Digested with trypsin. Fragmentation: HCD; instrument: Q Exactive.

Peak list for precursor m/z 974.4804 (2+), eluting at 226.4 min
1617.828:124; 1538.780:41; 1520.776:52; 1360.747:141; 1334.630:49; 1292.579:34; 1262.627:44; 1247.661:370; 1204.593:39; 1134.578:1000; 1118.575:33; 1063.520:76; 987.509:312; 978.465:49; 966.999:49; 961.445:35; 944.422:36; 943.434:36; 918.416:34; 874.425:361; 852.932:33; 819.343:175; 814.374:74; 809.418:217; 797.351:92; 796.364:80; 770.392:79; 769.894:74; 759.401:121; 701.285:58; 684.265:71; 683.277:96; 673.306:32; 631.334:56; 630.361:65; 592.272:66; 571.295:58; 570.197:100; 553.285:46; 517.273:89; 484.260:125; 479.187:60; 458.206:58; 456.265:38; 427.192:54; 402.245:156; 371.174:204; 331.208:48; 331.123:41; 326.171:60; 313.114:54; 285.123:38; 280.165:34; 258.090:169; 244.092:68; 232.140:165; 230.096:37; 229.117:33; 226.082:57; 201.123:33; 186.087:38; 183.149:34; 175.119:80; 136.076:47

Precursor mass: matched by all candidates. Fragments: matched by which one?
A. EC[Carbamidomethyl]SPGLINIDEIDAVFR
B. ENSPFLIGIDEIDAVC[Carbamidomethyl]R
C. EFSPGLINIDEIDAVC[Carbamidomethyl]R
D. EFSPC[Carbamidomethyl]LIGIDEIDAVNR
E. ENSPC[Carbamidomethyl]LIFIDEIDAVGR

Option: E; peptide: ENSPC[Carbamidomethyl]LIFIDEIDAVGR.

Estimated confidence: very high
Matched peaks:
- 1134.578: y10
- 1247.661: y11
- 874.425: y8
- 987.509: y9
- 809.418: y14 2+
- 371.174: PC[Carbamidomethyl]L internal
- 258.090: PC[Carbamidomethyl] internal
- 232.140: y2
- 402.245: y4
- 1360.747: y12
- 484.260: PC[Carbamidomethyl]LI internal
- 1617.828: y14
- 759.401: y7
- 570.197: b5-H2O
- 683.277: b6-H2O
- 797.351: b7-NH3
- 517.273: y5
- 796.364: b7-H2O
- 175.119: y1
- 814.374: b7
- 684.265: b6-NH3
- 244.092: b2
- 630.361: y6
- 458.206: SPC[Carbamidomethyl]L internal
- 701.285: b6
- 226.082: b2-H2O
- 313.114: b3-H2O
- 1520.776: y13
- 331.208: y3
- 331.123: b3
- 230.096: PC[Carbamidomethyl]-CO internal
- 944.422: b8-NH3
- 943.434: b8-H2O
- 961.445: b8
- 201.123: ID-CO internal
- 852.932: y15 2+
- 229.117: ID internal